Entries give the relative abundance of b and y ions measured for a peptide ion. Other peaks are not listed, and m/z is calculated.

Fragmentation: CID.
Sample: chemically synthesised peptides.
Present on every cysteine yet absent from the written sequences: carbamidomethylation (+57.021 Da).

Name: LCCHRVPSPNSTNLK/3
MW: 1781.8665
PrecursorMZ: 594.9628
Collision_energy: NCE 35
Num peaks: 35
238.147 2 y4^2
260.197 3 y2
274.122 6 b2
286.109 1 b4^2
364.160 22 b5^2
374.240 2 y3
387.211 10 y7^2
413.694 21 b6^2
434.153 6 b3
462.221 3 b7^2
475.287 9 y4
479.254 17 y9^2
505.737 16 b8^2
554.263 23 b9^2
562.320 44 y5
571.212 15 b4
606.838 22 y11^2
611.284 12 b10^2
654.800 7 b11^2
675.368 25 y12^2
676.362 26 y6
705.324 16 b12^2
727.313 17 b5
755.383 100 y13^2
762.346 36 b13^2
773.415 31 y7
818.888 30 b14^2
826.381 27 b6
835.398 27 y14^2
860.447 9 y8
923.434 3 b7
957.500 18 y9
1010.466 4 b8
1056.568 2 y10
1308.594 1 b11

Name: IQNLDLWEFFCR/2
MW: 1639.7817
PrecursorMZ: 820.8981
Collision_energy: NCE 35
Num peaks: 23
242.150 7 b2
335.150 15 y2
356.193 12 b3
469.277 13 b4
482.218 45 y3
584.304 18 b5
629.286 67 y4
643.305 1 y9^2
697.388 31 b6
700.327 4 y10^2
758.329 81 y5
764.356 10 y11^2
883.467 30 b7
944.408 100 y6
1012.510 26 b8
1057.492 44 y7
1159.578 22 b9
1172.519 81 y8
1285.603 21 y9
1306.647 17 b10
1399.646 71 y10
1466.677 7 b11
1527.705 1 y11

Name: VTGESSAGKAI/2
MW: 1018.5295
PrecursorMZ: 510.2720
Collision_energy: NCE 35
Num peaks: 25
201.123 31 b2
203.139 19 y2
230.150 5 y5^2
258.145 6 b3
317.182 1 y7^2
331.234 6 y3
381.703 1 y8^2
387.187 22 b4
388.255 34 y4
409.206 9 b9^2
410.214 4 y9^2
444.725 85 b10^2
459.293 21 y5
460.738 18 y10^2
474.219 10 b5
546.325 25 y6
561.251 5 b6
632.289 12 b7
633.357 63 y7
689.310 6 b8
762.399 9 y8
817.405 44 b9
819.421 100 y9
888.442 61 b10
920.468 14 y10

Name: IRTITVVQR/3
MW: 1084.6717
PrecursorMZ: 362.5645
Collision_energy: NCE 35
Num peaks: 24
152.092 1 y2^2
175.119 31 y1
186.124 1 b3^2
201.627 25 y3^2
242.666 5 b4^2
251.161 34 y4^2
270.192 6 b2
293.190 38 b5^2
301.685 17 y5^2
303.178 34 y2
342.724 34 b6^2
358.227 1 y6^2
371.240 3 b3
392.258 16 b7^2
402.246 100 y3
408.751 5 y7^2
456.287 11 b8^2
484.324 18 b4
486.801 5 y8^2
501.314 36 y4
585.372 31 b5
602.362 10 y5
684.440 18 b6
783.509 1 b7

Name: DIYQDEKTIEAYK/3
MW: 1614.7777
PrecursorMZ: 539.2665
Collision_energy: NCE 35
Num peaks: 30
155.592 1 y2^2
191.110 1 y3^2
229.118 7 b2
310.176 1 y2
312.174 1 y5^2
381.213 1 y3
392.182 1 b3
426.745 2 y7^2
446.706 1 b7^2
491.266 5 y8^2
497.230 2 b8^2
510.256 10 y4
520.240 7 b4
548.780 2 y9^2
553.772 1 b9^2
612.809 7 y10^2
618.293 1 b10^2
623.340 1 y5
635.267 2 b5
694.341 100 y11^2
724.388 1 y6
735.343 1 b12^2
750.883 1 y12^2
764.310 1 b6
852.483 1 y7
892.405 1 b7
981.525 2 y8
993.452 1 b8
1106.536 1 b9
1306.616 1 b11

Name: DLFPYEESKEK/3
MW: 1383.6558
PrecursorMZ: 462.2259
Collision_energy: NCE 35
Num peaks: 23
147.113 1 y1
229.118 9 b2
246.145 1 y4^2
276.155 1 y2
375.187 1 y6^2
376.187 4 b3
404.250 1 y3
473.239 1 b4
491.282 1 y4
505.245 43 y8^2
555.261 1 b9^2
578.780 100 y9^2
619.782 1 b10^2
620.325 1 y5
635.322 1 y10^2
636.303 1 b5
749.368 1 y6
765.345 1 b6
894.388 1 b7
912.431 1 y7
981.420 1 b8
1009.484 1 y8
1109.515 1 b9

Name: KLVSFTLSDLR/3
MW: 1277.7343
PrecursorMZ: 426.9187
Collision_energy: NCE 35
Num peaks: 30
144.605 1 y2^2
171.131 1 b3^2
175.119 2 y1
202.119 1 y3^2
242.186 1 b2
245.635 16 y4^2
288.181 31 b5^2
288.203 31 y2
302.177 23 y5^2
338.705 28 b6^2
341.255 5 b3
352.701 12 y6^2
395.247 26 b7^2
403.230 23 y3
428.287 1 b4
438.763 15 b8^2
469.751 3 y8^2
490.262 100 y4
496.277 4 b9^2
519.285 1 y9^2
552.819 1 b10^2
575.355 19 b5
603.346 22 y5
676.403 30 b6
704.394 1 y6
789.487 9 b7
851.462 1 y7
876.519 1 b8
938.494 1 y8
991.546 1 b9

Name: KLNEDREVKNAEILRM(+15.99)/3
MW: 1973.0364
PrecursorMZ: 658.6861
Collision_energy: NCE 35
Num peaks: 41
218.123 1 y3^2
242.186 3 b2
243.140 2 b4^2
274.665 1 y4^2
322.154 4 y2
339.186 2 y5^2
356.229 2 b3
435.238 8 y3
443.225 5 b7^2
485.272 8 b4
492.759 14 b8^2
495.774 13 y8^2
545.308 21 y9^2
548.323 35 y4
556.807 50 b9^2
600.299 20 b5
609.829 29 y10^2
613.828 23 b10^2
649.347 54 b11^2
677.365 22 y5
687.880 41 y11^2
713.868 23 b12^2
745.393 24 y12^2
748.402 32 y6
756.400 5 b6
770.410 14 b13^2
809.914 7 y13^2
826.952 15 b14^2
862.445 47 y7
866.936 100 y14^2
885.442 17 b7
905.003 13 b15^2
923.478 89 y15^2
984.511 19 b8
990.540 5 y8
1089.609 1 y9
1112.606 5 b9
1218.651 1 y10
1226.649 1 b10
1297.686 1 b11
1539.812 1 b13

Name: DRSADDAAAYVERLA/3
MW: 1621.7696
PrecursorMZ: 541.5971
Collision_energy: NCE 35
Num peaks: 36
180.087 1 b3^2
180.124 1 y3^2
203.139 6 y2
272.135 1 b2
273.119 1 b5^2
294.179 3 y5^2
359.167 8 b3
359.240 8 y3
366.151 2 b7^2
375.711 10 y6^2
401.670 13 b8^2
411.229 8 y7^2
430.204 2 b4
437.188 26 b9^2
446.748 4 y8^2
482.267 2 y9^2
488.283 45 y4
518.720 40 b10^2
568.254 38 b11^2
587.351 25 y5
597.293 1 y11^2
632.776 8 b12^2
632.812 8 y12^2
660.258 2 b6
710.826 100 b13^2
731.295 25 b7
750.414 16 y6
754.379 1 y14^2
767.368 91 b14^2
802.333 6 b8
821.452 4 y7
873.370 15 b9
892.489 1 y8
963.526 1 y9
1036.433 4 b10
1078.553 1 y10

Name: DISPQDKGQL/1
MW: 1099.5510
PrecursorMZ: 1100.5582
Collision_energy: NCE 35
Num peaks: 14
316.150 1 b3
317.182 1 y3
413.203 1 b4
445.277 15 y4
541.262 2 b5
560.304 13 y5
656.289 5 b6
688.362 2 y6
784.384 9 b7
785.415 100 y7
841.405 17 b8
872.447 57 y8
969.464 57 b9
985.531 29 y9

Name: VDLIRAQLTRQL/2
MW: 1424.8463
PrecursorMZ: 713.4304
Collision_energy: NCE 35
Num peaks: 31
215.103 1 b2
260.160 1 y2
328.187 1 b3
334.708 1 b6^2
398.737 1 b7^2
415.248 1 y7^2
416.262 1 y3
441.271 1 b4
455.279 1 b8^2
493.299 1 y8^2
505.803 1 b9^2
517.309 2 y4
549.841 9 y9^2
583.854 7 b10^2
597.372 4 b5
606.383 100 y10^2
630.393 3 y5
647.883 5 b11^2
663.896 1 y11^2
668.409 1 b6
758.452 2 y6
796.468 3 b7
829.489 7 y7
909.552 3 b8
985.590 1 y8
1010.599 2 b9
1098.674 1 y9
1166.700 1 b10
1211.758 1 y10
1294.759 1 b11
1326.785 1 y11